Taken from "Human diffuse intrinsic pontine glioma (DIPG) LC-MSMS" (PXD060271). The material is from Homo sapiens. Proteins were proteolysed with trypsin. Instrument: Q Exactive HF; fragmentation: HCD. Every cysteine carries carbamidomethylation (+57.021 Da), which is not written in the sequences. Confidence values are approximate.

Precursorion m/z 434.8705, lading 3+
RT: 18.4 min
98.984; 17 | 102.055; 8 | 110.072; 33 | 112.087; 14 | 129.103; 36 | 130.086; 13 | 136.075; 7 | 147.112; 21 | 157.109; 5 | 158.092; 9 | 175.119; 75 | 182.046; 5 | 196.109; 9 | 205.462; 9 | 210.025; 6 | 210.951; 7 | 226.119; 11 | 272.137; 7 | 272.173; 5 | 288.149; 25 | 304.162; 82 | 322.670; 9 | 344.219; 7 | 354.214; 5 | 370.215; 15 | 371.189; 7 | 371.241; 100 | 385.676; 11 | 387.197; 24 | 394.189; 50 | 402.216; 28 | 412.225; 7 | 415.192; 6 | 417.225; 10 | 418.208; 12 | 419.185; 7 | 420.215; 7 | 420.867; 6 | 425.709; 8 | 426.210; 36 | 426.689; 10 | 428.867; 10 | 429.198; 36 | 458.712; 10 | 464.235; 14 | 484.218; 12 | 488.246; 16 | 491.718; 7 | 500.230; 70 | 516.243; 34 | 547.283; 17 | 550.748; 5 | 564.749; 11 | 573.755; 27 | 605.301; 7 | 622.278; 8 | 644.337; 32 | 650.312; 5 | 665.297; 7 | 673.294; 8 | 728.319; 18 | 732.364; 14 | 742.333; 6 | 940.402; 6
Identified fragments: 175.119: y(1) +R, 304.162: y(2) +E, 419.185: y(3) +D, 288.149: y(4)(2+) +R, 394.189: y(6)(2+) +PD, 458.712: y(7)(2+) +E, 573.755: y(9)(2+) +TE, 387.197: b(3) +RTE, 516.243: b(4) +E, 728.319: b(6) +PD, 500.230: b(8)(2+) +RD, 564.749: b(9)(2+) +E, 157.109: y(1)-H2O, 158.092: y(1)-NH3, 673.294: y(5)-NH3, 385.676: y(6)-NH3(2+), 491.718: b(8)-NH3(2+), 488.246: a(4), 428.867: precursor-H2O(3+), 429.198: precursor-NH3(3+), 272.137: internal-DR, 484.218: internal-PDRD, 102.055: imm(E), 112.087: imm(R-NH3)
Putative IDs: {"RTEEPDRDER": "probable, 90%"}
Mods: none
Chemical formula: C50H83N19O22
Theoretical neutral mass: 1301.5960 Da
Mass error: -4.9 ppm
Explained intensity: 50%
Bond coverage: 7 of 9
Residues the ladder does not order: T2-E3, P5-D6